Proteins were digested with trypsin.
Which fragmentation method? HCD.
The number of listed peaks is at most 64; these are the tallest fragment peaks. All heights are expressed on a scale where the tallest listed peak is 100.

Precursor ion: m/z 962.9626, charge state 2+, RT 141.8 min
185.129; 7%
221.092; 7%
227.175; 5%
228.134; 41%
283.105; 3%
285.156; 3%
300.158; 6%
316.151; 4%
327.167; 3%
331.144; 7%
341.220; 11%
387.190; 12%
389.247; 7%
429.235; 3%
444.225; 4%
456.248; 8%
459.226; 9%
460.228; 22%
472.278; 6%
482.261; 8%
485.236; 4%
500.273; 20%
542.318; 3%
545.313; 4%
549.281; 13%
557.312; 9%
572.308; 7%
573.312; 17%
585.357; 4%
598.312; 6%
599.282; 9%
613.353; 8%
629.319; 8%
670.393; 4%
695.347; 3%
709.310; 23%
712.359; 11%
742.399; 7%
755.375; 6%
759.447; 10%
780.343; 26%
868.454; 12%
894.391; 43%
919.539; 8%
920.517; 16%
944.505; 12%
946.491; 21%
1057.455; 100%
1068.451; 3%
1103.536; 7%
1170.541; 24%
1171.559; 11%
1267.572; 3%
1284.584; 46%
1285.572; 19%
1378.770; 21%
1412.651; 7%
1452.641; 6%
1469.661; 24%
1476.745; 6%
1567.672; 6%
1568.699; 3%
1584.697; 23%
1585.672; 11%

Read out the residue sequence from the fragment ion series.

The precursor, m/z 962.9626 with charge state 2+, has neutral mass 1923.911 Da.

y series | from C-terminus | start H2O + H+ (19.018):
y? 389.247: +370.229 = an open gap
y? 549.281: +160.034 = C(+57.02)
y? 709.310: +160.029 = C(+57.02)
y? 780.343: +71.033 = A
y? 894.391: +114.048 = N
y? 1057.455: +163.064 = Y
y? 1170.541: +113.086 = L/I
y? 1284.584: +114.043 = N
y? 1412.651: +128.067 = Q
y? 1469.661: +57.010 = G
y? 1584.697: +115.036 = D
Last y ion to whole peptide (MH+): 340.22 = an open gap

b ladder, read from the N-terminal end, beginning with a proton (1.007):
b2 228.134: +227.127 = a gap that fits A + R, or L/I + N, or Q + V (order open)
b3 341.220: +113.086 = L/I
b4 456.248: +115.028 = D
b? 755.375: +299.127 = an open gap
b? 868.454: +113.079 = L/I

Putting the steps together: [227.127 Da]LDGQNLYNAC(cam)C(cam)[370.229 Da]. This is not a full sequence. L is written for L/I.

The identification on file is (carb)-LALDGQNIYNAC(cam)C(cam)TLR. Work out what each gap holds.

- (carb)-LA: calculated 227.127, observed 227.127
- TLR: calculated 370.233, observed 370.229
Its calculated mass is 1923.893 Da, and the precursor gives 1923.911.

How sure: firm, 99%
Peak assignments: 185.129 (internal AL) | 228.134 (b2) | 300.158 (internal ALD) | 341.220 (b3) | 389.247 (y3) | 456.248 (b4) | 549.281 (y4) | 709.310 (y5) | 755.375 (b7) | 780.343 (y6) | 868.454 (b8) | 894.391 (y7) | 1057.455 (y8) | 1170.541 (y9) | 1267.572 (y10-NH3) | 1284.584 (y10) | 1412.651 (y11) | 1452.641 (y12-NH3) | 1469.661 (y12) | 1567.672 (y13-NH3) | 1584.697 (y13)